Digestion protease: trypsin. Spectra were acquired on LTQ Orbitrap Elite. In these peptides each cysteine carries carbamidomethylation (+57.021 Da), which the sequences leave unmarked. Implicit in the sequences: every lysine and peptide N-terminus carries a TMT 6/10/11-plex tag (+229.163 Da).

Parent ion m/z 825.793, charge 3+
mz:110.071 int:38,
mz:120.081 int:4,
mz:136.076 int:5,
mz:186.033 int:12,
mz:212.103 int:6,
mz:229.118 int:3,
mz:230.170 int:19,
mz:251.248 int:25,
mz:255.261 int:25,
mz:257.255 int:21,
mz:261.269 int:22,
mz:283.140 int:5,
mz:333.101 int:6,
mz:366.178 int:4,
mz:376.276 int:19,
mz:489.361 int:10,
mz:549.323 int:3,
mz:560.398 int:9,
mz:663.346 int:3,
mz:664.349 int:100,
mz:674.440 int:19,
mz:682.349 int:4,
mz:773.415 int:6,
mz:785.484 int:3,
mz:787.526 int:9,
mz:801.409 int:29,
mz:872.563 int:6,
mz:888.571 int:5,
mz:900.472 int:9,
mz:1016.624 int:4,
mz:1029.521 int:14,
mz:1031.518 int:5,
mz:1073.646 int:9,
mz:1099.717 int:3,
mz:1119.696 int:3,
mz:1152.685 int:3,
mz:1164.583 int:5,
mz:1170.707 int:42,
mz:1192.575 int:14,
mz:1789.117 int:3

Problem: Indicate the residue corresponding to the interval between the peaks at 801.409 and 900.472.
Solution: The gap equals 99.063 and corresponds to valine (V), which has a residue mass of 99.068.

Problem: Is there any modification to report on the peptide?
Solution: None to report.

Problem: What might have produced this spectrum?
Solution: TFADHVEYIPGGATLNAIK
Probability: 99%

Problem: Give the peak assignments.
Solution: b4 664.349 | y10 1170.707 | H immonium 110.071 | b5 801.409 | intact tag 230.170 | y1 376.276 | y4 674.440 | b7 1029.521 | b8 1192.575 | y2 489.361 | y5 787.526 | b6 900.472 | y3 560.398 | y9 1073.646 | PGG internal 212.103 | a5 773.415 | PGGA internal 283.140 | y6 888.571 | a8 1164.583 | Y immonium 136.076 | y8 1016.624 | HVE internal 366.178 | F immonium 120.081 | b3 549.323 | VE internal 229.118 | y10-H2O 1152.685

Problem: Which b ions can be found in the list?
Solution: b3, b4, b5, b6, b7 and b8.